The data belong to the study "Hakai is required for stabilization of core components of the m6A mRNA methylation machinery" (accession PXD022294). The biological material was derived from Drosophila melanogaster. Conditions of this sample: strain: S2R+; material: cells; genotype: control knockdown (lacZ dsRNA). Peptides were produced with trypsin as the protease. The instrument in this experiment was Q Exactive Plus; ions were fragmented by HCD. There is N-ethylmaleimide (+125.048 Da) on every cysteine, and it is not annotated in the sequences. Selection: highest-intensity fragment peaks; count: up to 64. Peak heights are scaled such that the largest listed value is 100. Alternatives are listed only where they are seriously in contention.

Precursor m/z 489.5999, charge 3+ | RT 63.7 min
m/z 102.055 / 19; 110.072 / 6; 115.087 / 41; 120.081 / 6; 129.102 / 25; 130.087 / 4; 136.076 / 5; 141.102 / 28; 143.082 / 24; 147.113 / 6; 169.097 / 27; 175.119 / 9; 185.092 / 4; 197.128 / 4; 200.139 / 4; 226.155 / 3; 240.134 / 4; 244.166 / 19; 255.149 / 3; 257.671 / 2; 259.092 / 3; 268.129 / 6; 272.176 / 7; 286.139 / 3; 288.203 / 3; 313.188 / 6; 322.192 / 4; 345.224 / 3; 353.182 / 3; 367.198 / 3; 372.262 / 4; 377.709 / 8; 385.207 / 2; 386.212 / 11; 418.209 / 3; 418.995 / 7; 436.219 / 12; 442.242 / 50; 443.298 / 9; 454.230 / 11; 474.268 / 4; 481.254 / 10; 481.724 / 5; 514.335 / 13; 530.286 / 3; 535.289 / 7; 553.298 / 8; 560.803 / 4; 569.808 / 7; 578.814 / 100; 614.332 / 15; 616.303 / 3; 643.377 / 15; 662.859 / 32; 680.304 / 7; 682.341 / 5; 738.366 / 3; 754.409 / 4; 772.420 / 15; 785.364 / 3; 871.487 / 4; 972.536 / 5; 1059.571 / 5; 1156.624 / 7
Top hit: AAPAPSTVEEAAKPK
Conf.: 99%
Elemental formula: C64H107N17O22 | Calculated monoisotopic mass: 1465.7777 Da | Precursor error: +0.1 ppm | Intensity explained: 81% | Bond coverage: 13 of 14 | Protein's organism: Drosophila melanogaster | Stretches of unproven order: none
Fragment matches: 147.113 (y1), 244.166 (y2), 372.262 (y3), 443.298 (y4), 514.335 (y5), 257.671 (y5^2), 643.377 (y6), 322.192 (y6^2), 772.420 (y7), 871.487 (y8), 972.536 (y9), 1059.571 (y10), 530.286 (y10^2), 1156.624 (y11), 578.814 (y11^2), 614.332 (y12^2), 662.859 (y13^2), 442.242 (y13^3), 143.082 (b2), 240.134 (b3), 129.102 (y1-H2O), 130.087 (y1-NH3), 226.155 (y2-H2O), 313.188 (y6-H2O^2), 754.409 (y7-H2O), 377.709 (y7-H2O^2), 569.808 (y11-H2O^2), 115.087 (a2), 141.102 (internal AP-CO), 169.097 (internal AP), 185.092 (internal PS), 200.139 (internal AK), 259.092 (internal EE), 268.129 (internal PST-H2O), 286.139 (internal PST), 353.182 (internal PAPS), 385.207 (internal PSTV), 454.230 (internal PAPST), 553.298 (internal PAPSTV), 102.055 (imm E)